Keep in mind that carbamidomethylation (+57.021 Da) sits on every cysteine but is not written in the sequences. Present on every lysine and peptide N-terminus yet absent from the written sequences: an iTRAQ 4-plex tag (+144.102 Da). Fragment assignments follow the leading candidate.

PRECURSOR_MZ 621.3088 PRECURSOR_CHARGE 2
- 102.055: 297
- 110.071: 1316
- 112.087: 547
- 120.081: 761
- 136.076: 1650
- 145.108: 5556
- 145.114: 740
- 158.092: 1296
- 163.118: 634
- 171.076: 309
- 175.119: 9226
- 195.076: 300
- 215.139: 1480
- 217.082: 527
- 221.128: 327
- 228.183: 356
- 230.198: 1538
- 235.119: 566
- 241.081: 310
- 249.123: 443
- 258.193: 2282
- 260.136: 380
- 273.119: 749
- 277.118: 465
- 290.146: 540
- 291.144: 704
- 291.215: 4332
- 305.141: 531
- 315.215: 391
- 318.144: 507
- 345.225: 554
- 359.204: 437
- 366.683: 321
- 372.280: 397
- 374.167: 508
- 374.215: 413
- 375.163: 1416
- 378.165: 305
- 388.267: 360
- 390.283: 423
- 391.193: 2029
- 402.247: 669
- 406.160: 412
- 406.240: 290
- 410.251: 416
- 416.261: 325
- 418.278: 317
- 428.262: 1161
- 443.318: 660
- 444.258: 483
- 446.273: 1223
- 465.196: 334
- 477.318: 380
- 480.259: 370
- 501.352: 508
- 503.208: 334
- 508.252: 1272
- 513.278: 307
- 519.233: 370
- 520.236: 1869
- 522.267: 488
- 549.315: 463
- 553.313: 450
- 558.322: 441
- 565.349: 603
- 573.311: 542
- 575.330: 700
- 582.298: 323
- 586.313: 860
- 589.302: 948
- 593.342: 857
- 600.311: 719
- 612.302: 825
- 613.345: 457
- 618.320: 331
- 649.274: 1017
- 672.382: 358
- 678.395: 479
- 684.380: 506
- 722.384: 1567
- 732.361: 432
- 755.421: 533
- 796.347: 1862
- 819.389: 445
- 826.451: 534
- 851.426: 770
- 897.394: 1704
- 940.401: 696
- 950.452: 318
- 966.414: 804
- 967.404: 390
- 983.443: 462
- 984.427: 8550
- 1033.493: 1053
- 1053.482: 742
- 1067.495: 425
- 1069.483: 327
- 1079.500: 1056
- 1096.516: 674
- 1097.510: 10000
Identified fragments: 102.055 is imm. E | 112.087 is imm. R-17 | 120.081 is imm. F | 145.108 is tag ion | 158.092 is y1-17 | 175.119 is y1 | 217.082 is int(TN(+0.98)) | 221.128 is int(TF-28) | 230.198 is a1 | 249.123 is int(TF) | 258.193 is b1 | 273.119 is y2-17 | 277.118 is int(FE) | 290.146 is y2 | 345.225 is b2 | 374.167 is y3-17 | 378.165 is int(TFE) | 391.193 is y3 | 406.160 is int(FEE) | 418.278 is a3 | 428.262 is b3-18 | 446.273 is b3 | 465.196 is int(STFE) | 503.208 is y4-17 | 520.236 is y4 | 565.349 is a4 | 575.330 is b4-18 | 593.342 is b4 | 612.302 is precursor-18(2+) | 649.274 is y5 | 722.384 is b5 | 796.347 is y6 | 851.426 is b6 | 897.394 is y7 | 966.414 is y8-18 | 967.404 is y8-17 | 984.427 is y8 | 1067.495 is b8
Leading candidate: LSTFEETN(+0.98)R 99%
Mods: deamidation on N8; Molecular formula: C50[13C]3H84N13[15N]O20; Precursor mass error: -2.2 ppm; Explained intensity: 52%; Bond coverage: 8 of 8; Observed mass: 1240.603 Da; Residues the ladder does not order: none

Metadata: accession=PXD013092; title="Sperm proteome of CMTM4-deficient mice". organism=Mus musculus. Sample conditions: material: sperm; itraq mix: Cmtm4 knockout and wild type. The proteins were cleaved with trypsin. The peptides were measured on Q Exactive.